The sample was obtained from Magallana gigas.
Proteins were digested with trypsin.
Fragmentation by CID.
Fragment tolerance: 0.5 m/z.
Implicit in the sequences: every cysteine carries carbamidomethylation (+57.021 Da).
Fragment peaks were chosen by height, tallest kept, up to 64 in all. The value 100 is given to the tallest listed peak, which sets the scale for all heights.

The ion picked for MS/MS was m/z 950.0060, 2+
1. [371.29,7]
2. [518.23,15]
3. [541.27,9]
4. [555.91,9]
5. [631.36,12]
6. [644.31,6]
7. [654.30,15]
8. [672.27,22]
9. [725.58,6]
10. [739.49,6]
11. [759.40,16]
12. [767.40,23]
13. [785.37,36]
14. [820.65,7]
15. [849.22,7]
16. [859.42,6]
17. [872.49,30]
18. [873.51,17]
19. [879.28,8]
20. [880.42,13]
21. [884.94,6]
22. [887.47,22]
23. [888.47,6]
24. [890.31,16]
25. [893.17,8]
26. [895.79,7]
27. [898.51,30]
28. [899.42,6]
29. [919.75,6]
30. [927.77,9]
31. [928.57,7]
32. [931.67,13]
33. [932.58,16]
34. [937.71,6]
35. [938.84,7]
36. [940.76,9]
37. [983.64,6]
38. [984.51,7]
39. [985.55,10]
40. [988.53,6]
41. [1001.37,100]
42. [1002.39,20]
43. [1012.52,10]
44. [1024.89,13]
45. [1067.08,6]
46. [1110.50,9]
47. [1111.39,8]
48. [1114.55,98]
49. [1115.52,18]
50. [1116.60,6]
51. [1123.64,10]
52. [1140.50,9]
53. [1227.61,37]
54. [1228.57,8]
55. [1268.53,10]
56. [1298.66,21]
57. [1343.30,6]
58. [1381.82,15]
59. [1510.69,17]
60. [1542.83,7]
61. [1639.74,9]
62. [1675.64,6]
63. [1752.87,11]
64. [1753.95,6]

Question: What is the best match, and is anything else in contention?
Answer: ITAADEAIINQQLEELK
Posterior probability: 99%

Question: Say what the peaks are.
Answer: y4+ at 518.23, y5+ at 631.36, y6+ at 759.40, y7+ at 887.47, y8+ at 1001.37, y9+ at 1114.55, y10+ at 1227.61, y11+ at 1298.66, y13+ at 1542.83, b7+ at 672.27, b8+ at 785.37, b9+ at 898.51, b10+ at 1012.52, b11+ at 1140.50, b12+ at 1268.53, b13+ at 1381.82, b14+ at 1510.69, b15+ at 1639.74, b16+ at 1752.87, y3-H2O+ at 371.29, b7-H2O+ at 654.30, b8-H2O+ at 767.40, b9-H2O+ at 880.42, a7+ at 644.31, y7+ isotope at 888.47, b9+ isotope at 899.42, y8+ isotope at 1002.39, y9+ isotope at 1115.52, y10+ isotope at 1228.57, b16+ isotope at 1753.95